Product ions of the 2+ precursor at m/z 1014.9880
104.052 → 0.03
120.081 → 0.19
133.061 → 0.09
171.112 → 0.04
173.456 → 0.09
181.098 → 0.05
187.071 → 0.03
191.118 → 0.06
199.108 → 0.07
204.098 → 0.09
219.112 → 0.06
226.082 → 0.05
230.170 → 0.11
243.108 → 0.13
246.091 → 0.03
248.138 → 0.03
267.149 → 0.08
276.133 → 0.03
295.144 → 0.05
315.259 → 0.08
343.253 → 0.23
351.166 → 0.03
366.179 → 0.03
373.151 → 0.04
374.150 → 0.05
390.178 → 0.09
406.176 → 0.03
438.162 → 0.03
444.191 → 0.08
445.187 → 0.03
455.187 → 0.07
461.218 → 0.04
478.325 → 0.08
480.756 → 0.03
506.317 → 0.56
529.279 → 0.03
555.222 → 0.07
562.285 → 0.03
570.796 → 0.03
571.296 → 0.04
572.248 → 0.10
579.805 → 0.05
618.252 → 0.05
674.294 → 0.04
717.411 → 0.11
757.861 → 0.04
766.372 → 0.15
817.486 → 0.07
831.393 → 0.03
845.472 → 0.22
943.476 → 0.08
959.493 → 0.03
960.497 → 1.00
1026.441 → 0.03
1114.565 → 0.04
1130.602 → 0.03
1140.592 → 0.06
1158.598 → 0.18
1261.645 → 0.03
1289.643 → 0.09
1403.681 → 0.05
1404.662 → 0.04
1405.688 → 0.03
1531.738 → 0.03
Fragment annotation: 104.052 is immonium M, 120.081 is immonium F, 133.061 is y1, 171.112 is int. PT-CO, 181.098 is int. PT-H2O, 187.071 is y2-NH3, 191.118 is int. FA-CO, 199.108 is int. PT, 204.098 is y2, 219.112 is int. FA, 230.170 is whole tag, 243.108 is int. NQ, 246.091 is int. MN, 248.138 is int. QF-CO, 267.149 is int. FF-CO, 276.133 is int. QF, 295.144 is int. FF, 315.259 is a1, 343.253 is b1, 351.166 is y3, 366.179 is int. FFA, 374.150 is int. MNQ, 390.178 is int. NQF, 444.191 is int. PTMN, 455.187 is int. PNQD, 478.325 is a2, 506.317 is b2, 572.248 is int. PTMNQ, 717.411 is b4, 845.472 is b5, 943.476 is b6-NH3, 960.497 is b6, 1130.602 is a8, 1140.592 is b8-H2O, 1158.598 is b8, 1261.645 is a9, 1289.643 is b9, 1403.681 is b10, 1531.738 is b11
Proposed peptide: [+229.1629]-LYPNQDPTMNQFFAN - firm
Mods: a TMT 6/10/11-plex tag on the N-terminus
Chemical formula: C89[13C]4H134N21[15N]O27S
Calculated mass: 2027.9614 Da
Matched intensity: 80%
Bonds covered: 12 of 14
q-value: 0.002
Order taken from the database: P3-N4, P7-T8

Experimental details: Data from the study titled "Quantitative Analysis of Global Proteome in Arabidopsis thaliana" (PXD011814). This one is from Arabidopsis thaliana. Sample details: material: seedling. The proteins were cleaved with trypsin. Fragmentation was carried out by HCD, with Q Exactive as the instrument.